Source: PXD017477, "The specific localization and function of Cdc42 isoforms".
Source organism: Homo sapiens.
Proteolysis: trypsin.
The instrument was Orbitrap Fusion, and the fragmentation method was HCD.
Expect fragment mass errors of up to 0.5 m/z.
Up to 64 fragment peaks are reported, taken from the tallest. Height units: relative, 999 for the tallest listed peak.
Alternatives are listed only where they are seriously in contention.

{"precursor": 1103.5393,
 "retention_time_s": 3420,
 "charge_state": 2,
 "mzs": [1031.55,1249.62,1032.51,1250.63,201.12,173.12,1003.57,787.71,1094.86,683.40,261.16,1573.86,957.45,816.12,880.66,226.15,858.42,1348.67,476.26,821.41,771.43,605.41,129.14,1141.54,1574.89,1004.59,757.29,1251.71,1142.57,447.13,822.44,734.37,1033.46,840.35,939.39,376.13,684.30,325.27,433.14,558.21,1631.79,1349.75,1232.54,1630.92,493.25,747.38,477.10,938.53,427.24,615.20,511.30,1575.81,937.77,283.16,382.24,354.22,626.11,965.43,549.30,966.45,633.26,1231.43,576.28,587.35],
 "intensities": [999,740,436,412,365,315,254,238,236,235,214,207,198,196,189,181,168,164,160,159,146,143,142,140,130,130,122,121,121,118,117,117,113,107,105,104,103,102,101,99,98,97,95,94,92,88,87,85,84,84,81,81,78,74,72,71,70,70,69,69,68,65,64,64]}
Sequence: TVMDEGPQVFAPLSEESKNK
Assignment confidence: very strong
Other candidates: none close
Molecular formula: C95H152N24O34S; Intensity explained: 71%; Bond coverage: 13 of 19; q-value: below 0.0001; Taxon: Homo sapiens
Fragment annotation:
mz,ion
129.14,y1-H2O+
173.12,a2+
201.12,b2+
261.16,y2+
447.13,b4+
476.26,y4+
558.21,b5-H2O+
576.28,b5+
587.35,y5-H2O+
605.41,y5+
615.20,b6-H2O+
633.26,b6+
734.37,y6+
787.71,y14++
816.12,y15++
821.41,y7+
840.35,b8-H2O+
858.42,b8+
880.66,y16++
937.77,y17++
939.39,b9-H2O+
957.45,b9+
1003.57,y18++
1031.55,y9+
1032.51,y9+ 13C
1094.86,parent-H2O++
1232.54,y11-NH3+
1249.62,y11+
1250.63,y11+ 13C
1348.67,y12+
1349.75,y12+ 13C
1573.86,y14+
1574.89,y14+ 13C
1630.92,y15+
1631.79,y15+ 13C